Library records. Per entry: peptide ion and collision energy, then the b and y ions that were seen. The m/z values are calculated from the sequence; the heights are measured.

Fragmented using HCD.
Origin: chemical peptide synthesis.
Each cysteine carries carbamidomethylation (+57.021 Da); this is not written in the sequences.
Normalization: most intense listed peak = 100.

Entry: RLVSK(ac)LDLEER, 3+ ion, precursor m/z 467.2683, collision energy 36
175.119 [35] y1+
270.192 [7] b2+
304.162 [51] y2+
369.261 [24] b3+
433.204 [39] y3+
456.293 [30] b4+
546.288 [72] y4+
626.398 [79] b5+
661.315 [100] y5+
739.482 [7] b6+
774.399 [35] y6+
854.509 [22] b7+

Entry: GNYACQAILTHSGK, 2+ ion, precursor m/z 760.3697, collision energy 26
172.072 [44] b2+
291.166 [33] y3+
335.135 [74] b3+
406.172 [35] b4+
428.225 [41] y4+
529.273 [49] y5+
557.787 [20] y10++
566.203 [18] b5+
593.306 [61] y11++
642.357 [100] y6+
674.838 [65] y12++
755.441 [54] y7+
826.478 [68] y8+
878.383 [20] b8+
954.537 [65] y9+
1114.567 [96] y10+
1185.604 [61] y11+
1229.573 [23] b11+
1348.668 [18] y12+

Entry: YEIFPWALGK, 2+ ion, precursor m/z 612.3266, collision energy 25
204.134 [6] y2+
293.113 [100] b2+
317.218 [4] y3+
336.197 [6] y6++
388.255 [3] y4+
406.197 [32] b3+
409.732 [2] y7++
466.274 [2] y8++
553.266 [4] b4+
574.335 [3] y5+
671.388 [79] y6+
818.456 [71] y7+
907.435 [2] b7+
931.540 [94] y8+
1060.583 [12] y9+

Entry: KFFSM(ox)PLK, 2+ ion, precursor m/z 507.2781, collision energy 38
147.113 [34] y1+
260.197 [15] y2+
276.171 [6] b2+
357.250 [100] y3+
423.239 [5] b3+
504.285 [6] y4+
510.271 [8] b4+
591.317 [13] y5+
657.307 [13] b5+
738.385 [23] y6+
885.454 [15] y7+

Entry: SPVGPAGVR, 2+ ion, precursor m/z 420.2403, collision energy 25
175.119 [2] y1+
185.092 [30] b2+
250.153 [12] y5++
278.664 [2] y6++
284.160 [16] b3+
328.198 [5] y7++
331.209 [2] y3+
341.182 [15] b4+
376.724 [46] y8++
402.246 [2] y4+
499.299 [36] y5+
556.320 [100] y6+
655.389 [41] y7+
665.362 [1] b8+

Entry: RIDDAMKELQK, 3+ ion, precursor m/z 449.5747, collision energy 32
147.113 [62] y1+
275.171 [46] y2+
323.200 [11] y5++
385.219 [28] b3+
388.255 [9] y3+
388.720 [9] y6++
424.239 [14] y7++
480.234 [24] b8++
500.246 [100] b4+
517.298 [38] y4+
536.776 [24] b9++
571.283 [73] b5+
645.393 [23] y5+
702.324 [75] b6+
776.433 [7] y6+
830.419 [10] b7+
959.461 [7] b8+

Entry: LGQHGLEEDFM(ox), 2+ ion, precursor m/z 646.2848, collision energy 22
166.053 [100] y1+
299.171 [1] b3+
313.122 [53] y2+
428.149 [16] y3+
436.230 [6] b4+
490.228 [13] b9++
493.252 [3] b5+
557.191 [11] y4+
561.232 [2] y9++
563.762 [16] b10++
589.743 [3] y10++
606.336 [17] b6+
686.234 [7] y5+
735.378 [27] b7+
799.318 [1] y6+
856.339 [3] y7+
864.421 [28] b8+
979.448 [59] b9+
993.398 [2] y8+
1126.516 [87] b10+
1178.478 [1] y10+

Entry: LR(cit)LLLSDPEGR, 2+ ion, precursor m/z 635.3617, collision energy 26
175.119 [1] y1+
232.140 [5] y2+
271.176 [64] b2+
384.261 [49] b3+
443.735 [2] y8++
458.236 [46] y4+
497.345 [16] b4+
500.277 [6] y9++
573.263 [18] y5+
578.820 [5] y10++
610.429 [5] b5+
660.295 [72] y6+
697.461 [1] b6+
773.379 [75] y7+
812.488 [3] b7+
886.463 [62] y8+
999.547 [100] y9+